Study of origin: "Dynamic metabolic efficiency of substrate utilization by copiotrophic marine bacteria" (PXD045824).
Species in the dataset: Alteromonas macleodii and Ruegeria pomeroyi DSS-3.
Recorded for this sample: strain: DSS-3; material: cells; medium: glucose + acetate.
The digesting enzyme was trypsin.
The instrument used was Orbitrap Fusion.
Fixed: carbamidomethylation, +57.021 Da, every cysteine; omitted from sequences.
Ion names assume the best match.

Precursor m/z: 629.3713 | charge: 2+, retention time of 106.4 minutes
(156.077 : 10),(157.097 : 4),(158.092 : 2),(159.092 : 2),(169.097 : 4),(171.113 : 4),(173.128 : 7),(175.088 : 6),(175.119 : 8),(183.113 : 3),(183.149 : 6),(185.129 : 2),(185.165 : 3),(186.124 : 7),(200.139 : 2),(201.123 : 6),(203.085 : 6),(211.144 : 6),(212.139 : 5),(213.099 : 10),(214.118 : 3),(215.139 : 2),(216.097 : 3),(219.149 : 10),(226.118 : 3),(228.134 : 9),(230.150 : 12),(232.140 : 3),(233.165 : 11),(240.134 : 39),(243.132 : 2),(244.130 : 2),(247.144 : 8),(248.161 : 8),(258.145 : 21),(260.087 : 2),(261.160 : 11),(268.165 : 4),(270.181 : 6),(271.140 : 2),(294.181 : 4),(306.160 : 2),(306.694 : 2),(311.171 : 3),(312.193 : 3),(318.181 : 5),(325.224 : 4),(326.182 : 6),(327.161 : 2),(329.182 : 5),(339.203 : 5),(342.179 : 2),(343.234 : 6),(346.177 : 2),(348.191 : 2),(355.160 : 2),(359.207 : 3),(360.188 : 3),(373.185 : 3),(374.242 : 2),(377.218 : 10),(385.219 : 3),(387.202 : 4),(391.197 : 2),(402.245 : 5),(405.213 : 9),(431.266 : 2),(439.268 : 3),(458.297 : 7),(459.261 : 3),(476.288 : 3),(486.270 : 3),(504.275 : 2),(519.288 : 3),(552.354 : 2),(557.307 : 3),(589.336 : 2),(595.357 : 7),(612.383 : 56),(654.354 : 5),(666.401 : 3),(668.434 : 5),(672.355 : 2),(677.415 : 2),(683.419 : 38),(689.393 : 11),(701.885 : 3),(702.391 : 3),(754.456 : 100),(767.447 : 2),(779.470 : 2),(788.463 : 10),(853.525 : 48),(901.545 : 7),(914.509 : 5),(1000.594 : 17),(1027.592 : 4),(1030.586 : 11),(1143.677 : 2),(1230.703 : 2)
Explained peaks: y1 175.119; y2 232.140; y4 402.245; y6 612.383; y6^2+ 306.694; y7 683.419; y8 754.456; y9 853.525; y10 1000.594; b3 258.145; b4 405.213; y1-17 158.092; y4-17 385.219; y6-17 595.357; b3-18 240.134; b4-18 387.202; b5-18 486.270; b6-18 557.307; a3 230.150; a4 377.218; int. AP 169.097; int. VA 171.113; int. SL-28 173.128; int. SL-18 183.113; int. PL-28 183.149; int. SL 201.123; int. PL 211.144; int. FV-28 219.149; int. GLG 228.134; int. LF-28 233.165; int. FV 247.144; int. LF 261.160; int. PLG 268.165; int. FVA 318.181; int. VAAP 339.203; int. SLF 348.191; int. LFVA 431.266
Peptide: GSLFVAAPLGLGR
Probability correct: 99%
PTMs: none
Bond coverage: 8 of 12
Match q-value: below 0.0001
Protein: Transcriptional regulator, LysR family (SPO0870, Q5LV32)
Residues: 92-104
Residues the ladder does not order: G1-L3, P8-L9, G10-L11
Apparently also in the isolation window: GVINVGDSIEIVGIRDTK, 3+, precursor 629.02. Ions: b2 157.097; y2 248.161; b3 270.181; y4 519.288; y6 689.393; y7 788.463; y8 901.545; y9 1030.586; y10 1143.677; y11 1230.703